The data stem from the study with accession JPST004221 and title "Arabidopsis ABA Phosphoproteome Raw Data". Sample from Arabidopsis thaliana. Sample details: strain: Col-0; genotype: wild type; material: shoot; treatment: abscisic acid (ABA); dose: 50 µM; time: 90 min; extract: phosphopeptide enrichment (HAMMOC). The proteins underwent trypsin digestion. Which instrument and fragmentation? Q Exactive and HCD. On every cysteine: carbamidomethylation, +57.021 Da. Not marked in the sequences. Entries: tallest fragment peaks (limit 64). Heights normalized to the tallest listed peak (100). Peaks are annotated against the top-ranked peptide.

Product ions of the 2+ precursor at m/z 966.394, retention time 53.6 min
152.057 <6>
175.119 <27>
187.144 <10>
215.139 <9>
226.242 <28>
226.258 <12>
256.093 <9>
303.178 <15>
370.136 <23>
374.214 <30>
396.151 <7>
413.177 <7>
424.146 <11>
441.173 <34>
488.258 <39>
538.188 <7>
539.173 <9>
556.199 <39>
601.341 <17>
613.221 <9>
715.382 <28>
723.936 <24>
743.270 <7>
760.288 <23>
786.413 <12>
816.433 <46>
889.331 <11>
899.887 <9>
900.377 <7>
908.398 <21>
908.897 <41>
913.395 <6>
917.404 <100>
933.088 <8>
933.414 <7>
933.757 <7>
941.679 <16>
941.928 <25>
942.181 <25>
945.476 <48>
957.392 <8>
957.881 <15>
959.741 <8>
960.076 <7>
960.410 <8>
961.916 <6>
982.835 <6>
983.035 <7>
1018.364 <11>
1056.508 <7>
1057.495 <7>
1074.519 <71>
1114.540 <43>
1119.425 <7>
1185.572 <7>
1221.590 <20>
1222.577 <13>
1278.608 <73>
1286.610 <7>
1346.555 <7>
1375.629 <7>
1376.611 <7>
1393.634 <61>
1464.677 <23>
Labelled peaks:
ion	m/z
y1 +R	175.119
y2 +Q	303.178
y3 +A	374.214
y4 +N	488.258
y5 +L	601.341
y6 +N	715.382
y7 +T	816.433
y8 +E	945.476
y9 +E	1074.519
y10 +F	1221.590
y11 +G	1278.608
y12 +D	1393.634
y13 +A	1464.677
y9-H2O	1056.508
y9-NH3	1057.495
y12-H2O	1375.629
y12-NH3	1376.611
b3-H3PO4	256.093
b4-H3PO4	370.136
b5-H3PO4	441.173
b6-H3PO4	556.199
b7-H3PO4	613.221
b8-H3PO4	760.288
b9-H3PO4	889.331
b11-H3PO4	1119.425
b13-H3PO4	1346.555
parent-H3PO4^2+	917.404
parent-H2O^2+	957.392
parent-NH3^2+	957.881
Peptide: GS(+79.97)ENADGFEETNLNAQR, probability 0.99
Modified residues: phosphorylation on S2 | Calculated mass: 1930.7694 Da | Backbone bonds with an ion: 13 of 16 | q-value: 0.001 | Protein match: Sorting nexin 2A (SNX2A, Q8L5Z7) | Position in protein: 3-19 | Taxon: Arabidopsis thaliana | Neutral mass: 1930.773 Da | Peptide ends: one end was not made by the enzyme | Order not fixed by the main ion series: G1-N4